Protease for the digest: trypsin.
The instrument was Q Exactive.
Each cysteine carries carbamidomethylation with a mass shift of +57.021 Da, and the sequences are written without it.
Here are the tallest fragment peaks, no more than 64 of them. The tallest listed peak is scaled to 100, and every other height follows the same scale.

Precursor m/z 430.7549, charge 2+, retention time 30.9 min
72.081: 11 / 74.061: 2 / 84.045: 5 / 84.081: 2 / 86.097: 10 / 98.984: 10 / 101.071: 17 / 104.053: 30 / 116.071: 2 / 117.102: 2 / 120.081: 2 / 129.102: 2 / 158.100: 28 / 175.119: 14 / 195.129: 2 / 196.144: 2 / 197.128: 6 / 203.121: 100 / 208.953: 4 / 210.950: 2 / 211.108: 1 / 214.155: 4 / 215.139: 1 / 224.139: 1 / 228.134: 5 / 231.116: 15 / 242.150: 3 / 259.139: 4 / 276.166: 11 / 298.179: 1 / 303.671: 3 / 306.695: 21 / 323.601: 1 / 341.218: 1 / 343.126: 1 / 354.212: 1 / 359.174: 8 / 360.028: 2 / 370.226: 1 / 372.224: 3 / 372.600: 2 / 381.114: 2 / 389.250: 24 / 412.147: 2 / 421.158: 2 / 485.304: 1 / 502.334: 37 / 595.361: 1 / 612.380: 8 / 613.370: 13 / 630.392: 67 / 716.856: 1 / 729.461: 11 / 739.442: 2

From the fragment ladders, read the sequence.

Precursor record: m/z 430.7549 | charge 2+ | neutral mass 859.495 Da.

Reading the y ions from the C-terminus, with water plus a proton (19.018) as the start:
y1 175.119: +156.101 = R
y2 276.166: +101.047 = T
y3 389.250: +113.084 = L/I
y4 502.334: +113.084 = L/I
y5 630.392: +128.058 = Q
y6 729.461: +99.069 = V
Intact peptide (MH+) less the final y ion: 131.04 = M

The b series goes from the N-terminus, and its starting value is a proton (1.007):
b2 231.116: +230.109 = a gap that fits E + T, or M + V (order open)
b3 359.174: +128.058 = Q

The peptide that matches is MVQILTR, with a calculated mass of 859.495 Da. Note that the steps do not separate L from I.

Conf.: 99%
Interpreted peaks: a2 203.121, y5 630.392, y4 502.334, Imm-M 104.053, y3 389.250, y5-H2O^2+ 306.695, Imm-Q 101.071, b2 231.116, y1 175.119, y5-NH3 613.370, y6 729.461, y2 276.166, Imm-V 72.081, Imm-L/I 86.097, b3 359.174, y5-H2O 612.380, int. LT-H2O 197.128, int. VQ 228.134, Imm-Q-NH3 84.045, y2-NH3 259.139, int. QI-CO 214.155, int. QI 242.150, y3-NH3 372.224, Imm-T 74.061, y4-NH3 485.304, int. LT 215.139, int. VQI 341.218